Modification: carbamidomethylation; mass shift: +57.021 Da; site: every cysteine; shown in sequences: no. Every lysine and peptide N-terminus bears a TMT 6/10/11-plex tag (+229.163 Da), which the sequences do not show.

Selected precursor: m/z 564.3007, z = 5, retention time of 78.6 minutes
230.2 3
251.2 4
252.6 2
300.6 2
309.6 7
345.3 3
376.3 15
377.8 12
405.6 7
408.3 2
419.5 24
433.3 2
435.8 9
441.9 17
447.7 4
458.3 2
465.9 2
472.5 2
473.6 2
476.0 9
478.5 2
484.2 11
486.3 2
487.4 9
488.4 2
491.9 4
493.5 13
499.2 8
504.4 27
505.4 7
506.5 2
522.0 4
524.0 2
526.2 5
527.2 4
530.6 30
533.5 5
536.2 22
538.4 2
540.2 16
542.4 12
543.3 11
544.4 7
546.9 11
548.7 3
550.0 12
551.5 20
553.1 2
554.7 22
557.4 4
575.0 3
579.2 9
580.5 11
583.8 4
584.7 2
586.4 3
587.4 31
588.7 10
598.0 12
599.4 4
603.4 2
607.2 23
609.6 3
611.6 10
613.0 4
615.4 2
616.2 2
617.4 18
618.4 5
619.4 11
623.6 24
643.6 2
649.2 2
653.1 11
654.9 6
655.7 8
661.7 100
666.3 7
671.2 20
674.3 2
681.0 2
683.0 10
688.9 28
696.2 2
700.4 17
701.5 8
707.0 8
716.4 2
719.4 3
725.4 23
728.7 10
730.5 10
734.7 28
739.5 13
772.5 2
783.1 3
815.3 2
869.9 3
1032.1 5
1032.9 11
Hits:
1. DIELHLESSSHQETLDHIQK (99%)
Modifications: only the fixed ones; Theoretical neutral mass: 2816.4710 Da; Mass error: -1.4 ppm; Cleavages seen: 13 of 19; Protein match: DBIRD complex subunit ZNF326 (ZNF326, Q5BKZ1); Species: Homo sapiens; Order taken from the database: S9-E13, T14-D16
Ions assigned: 345.3 b1 | 376.3 y1 | 377.8 y4 2+ | 419.5 b5 2+ | 458.3 b2 | 476.0 b6 2+ | 486.3 y2-H2O | 493.5 y10 3+ or b11 3+ | 504.4 y2 | 505.4 y2 isotope | 540.2 b7 2+ | 542.4 y7 2+ | 583.8 b8 2+ | 587.4 b3 | 617.4 y3 | 618.4 y3 isotope | 671.2 b10 2+ or y9 2+ | 700.4 b4 | 701.5 b4 isotope | 707.0 y16 3+ | 730.5 b11-H2O 2+ or y10-H2O 2+ | 739.5 y10 2+ or b11 2+

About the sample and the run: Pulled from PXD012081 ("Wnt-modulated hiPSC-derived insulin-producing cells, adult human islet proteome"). Sample: Homo sapiens. Experimental condition: run type: fraction series; material: hiPSC-derived pancreatic endocrine cells and adult pancreatic islets (mixed in TMT pool); extract: basic pH reversed-phase peptide fraction. Proteolysis was carried out with trypsin. The mass spectrometer used was Orbitrap Fusion, with CID as the fragmentation method. Fragment tolerance: 0.5 m/z.